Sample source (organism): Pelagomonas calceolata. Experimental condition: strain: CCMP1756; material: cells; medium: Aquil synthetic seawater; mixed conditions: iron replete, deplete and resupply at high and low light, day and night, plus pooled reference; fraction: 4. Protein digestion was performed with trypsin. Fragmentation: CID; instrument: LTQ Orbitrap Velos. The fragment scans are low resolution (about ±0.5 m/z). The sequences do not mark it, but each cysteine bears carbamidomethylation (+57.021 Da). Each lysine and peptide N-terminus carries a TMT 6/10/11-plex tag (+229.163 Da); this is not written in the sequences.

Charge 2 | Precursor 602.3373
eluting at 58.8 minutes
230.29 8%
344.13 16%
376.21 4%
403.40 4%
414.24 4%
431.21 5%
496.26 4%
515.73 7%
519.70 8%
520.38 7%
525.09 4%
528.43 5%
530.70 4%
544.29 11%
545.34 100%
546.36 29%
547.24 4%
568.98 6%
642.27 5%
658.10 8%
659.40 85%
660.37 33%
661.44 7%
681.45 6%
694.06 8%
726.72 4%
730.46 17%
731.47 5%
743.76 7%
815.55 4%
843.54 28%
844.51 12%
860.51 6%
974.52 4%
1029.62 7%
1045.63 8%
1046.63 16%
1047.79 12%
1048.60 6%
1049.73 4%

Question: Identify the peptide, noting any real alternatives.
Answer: NSLDALWR
Certainty: 99%

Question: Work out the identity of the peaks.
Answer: {"344.13": "b(1) or y(2)-NH3", "403.40": "a(2)", "414.24": "b(2)-NH3", "431.21": "b(2)", "544.29": "b(3)", "545.34": "y(4)", "546.36": "y(4) iso1", "659.40": "b(4)", "660.37": "y(5)", "661.44": "y(5) iso1", "730.46": "b(5)", "731.47": "b(5) iso1", "815.55": "a(6)", "843.54": "b(6)", "844.51": "b(6) iso1", "860.51": "y(7)", "1029.62": "b(7)"}

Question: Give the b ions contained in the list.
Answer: b2, b3, b4, b5, b6 and b7.